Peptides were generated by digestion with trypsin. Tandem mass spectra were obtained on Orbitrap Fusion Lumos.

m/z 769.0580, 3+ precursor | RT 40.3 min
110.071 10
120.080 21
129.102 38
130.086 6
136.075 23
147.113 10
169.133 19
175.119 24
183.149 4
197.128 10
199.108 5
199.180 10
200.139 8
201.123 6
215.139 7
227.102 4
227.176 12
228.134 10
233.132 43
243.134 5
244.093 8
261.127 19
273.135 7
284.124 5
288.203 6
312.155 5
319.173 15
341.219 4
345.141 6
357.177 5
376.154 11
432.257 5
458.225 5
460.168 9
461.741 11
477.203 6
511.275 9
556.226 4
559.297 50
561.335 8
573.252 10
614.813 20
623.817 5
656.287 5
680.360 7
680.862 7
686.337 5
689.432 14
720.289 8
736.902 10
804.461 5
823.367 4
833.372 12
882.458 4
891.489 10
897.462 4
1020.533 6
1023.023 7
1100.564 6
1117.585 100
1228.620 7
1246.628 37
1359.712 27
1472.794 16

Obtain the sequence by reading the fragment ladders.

With m/z 769.0580 and charge 3+, the precursor has a neutral mass of 2304.152 Da.

Take water plus a proton (19.018) as the start and read the y series from the C-terminus:
y1 175.119: +156.101 = R
y2 288.203: +113.084 = L/I
y ion 561.335: +273.132 = possibly C(+57.02) + L/I (order not shown)
y ion 689.432: +128.097 = K
y ion 804.461: +115.029 = D
y ion 891.489: +87.028 = S
y ion 1020.533: +129.044 = E
y ion 1117.585: +97.052 = P
y ion 1246.628: +129.043 = E
y ion 1359.712: +113.084 = L/I
y ion 1472.794: +113.082 = L/I
Subtract the last y ion from the whole peptide (MH+): 832.37 = an unassigned stretch

b ions, from the N-terminus, starting at a proton (1.007):
b2 261.127: +260.120 = possibly L/I + M(+15.99), or P + Y (order not shown)
b3 376.154: +115.027 = D
b4 477.203: +101.049 = T
b6 720.289: +243.086 = possibly D + Q, or E + N, or G + W (order not shown)
b7 833.372: +113.083 = L/I

Together the steps give [gap 260.120]DT[gap 243.086]LLLEPESDK[gap 273.132]LR, with each open stretch written as its mass. L is written for L/I.

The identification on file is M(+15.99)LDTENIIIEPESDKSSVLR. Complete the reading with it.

Gap 260.120 -> M(+15.99)L (260.119)
Gap 243.086 -> EN (243.086)
Gap 273.132 -> SSV (273.132)
Whole peptide: calculated 2304.152 Da, measured 2304.152.

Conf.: very high, 99%
Matched peaks: 1117.59 y10 | 559.30 y10++ | 233.13 a2 | 1246.63 y11 | 1359.71 y12 | 175.12 y1 | 614.81 y11-H2O++ | 261.13 b2 | 1472.79 y13 | 689.43 y6 | 833.37 b7 | 227.18 int(II) | 376.15 b3 | 199.18 int(II-CO) | 736.90 y13++ | 891.49 y8 | 228.13 int(NI) | 197.13 b2-CH4SO | 460.17 int(DTEN) | 720.29 b6 | 561.34 y5 | 200.14 int(NI-CO) | 244.09 int(EN) | 680.86 y12++ 13C | 1228.62 y11-H2O | 1023.02 y18++ | 215.14 int(IE-CO) | 680.36 y12++ | 345.14 int(TEN) | 1100.56 y10-NH3 | 477.20 b4 | 1020.53 y9 | 288.20 y2 | 656.29 b6-CH4SO | 623.82 y11++ | 357.18 int(ENI) | 804.46 y7 | 458.23 int(TENI) | 199.11 int(EP-CO) | 243.13 int(IE) | 312.16 b3-CH4SO | 882.46 b8-CH4SO | 341.22 int(NII) | 227.10 int(EP)